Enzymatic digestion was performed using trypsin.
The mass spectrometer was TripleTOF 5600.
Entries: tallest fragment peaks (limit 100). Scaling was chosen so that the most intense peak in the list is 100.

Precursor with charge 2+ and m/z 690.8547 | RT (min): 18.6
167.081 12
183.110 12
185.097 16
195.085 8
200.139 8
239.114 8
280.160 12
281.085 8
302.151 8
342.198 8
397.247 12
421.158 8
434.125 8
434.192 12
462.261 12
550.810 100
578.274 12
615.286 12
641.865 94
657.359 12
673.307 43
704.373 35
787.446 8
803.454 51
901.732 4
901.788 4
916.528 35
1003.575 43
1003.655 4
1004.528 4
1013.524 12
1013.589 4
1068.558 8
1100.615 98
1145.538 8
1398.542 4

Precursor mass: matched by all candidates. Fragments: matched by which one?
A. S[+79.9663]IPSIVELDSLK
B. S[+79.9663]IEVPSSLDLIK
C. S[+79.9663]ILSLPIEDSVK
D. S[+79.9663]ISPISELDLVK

The answer is A, S[+79.9663]IPSIVELDSLK. Count the b and y ions that match: 8 for A, 3 for B, 3 for C and 6 for D.

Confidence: 99%
Assignments: 550.810 (y10++), 1100.615 (y10+), 641.865 (parent-H3PO4++), 803.454 (y7+), 1003.575 (y9+), 704.373 (y6+), 916.528 (y8+), 183.110 (b2-H3PO4+), 280.160 (b3-H3PO4+), 462.261 (y4+), 281.085 (b2+), 342.198 (IVE internal)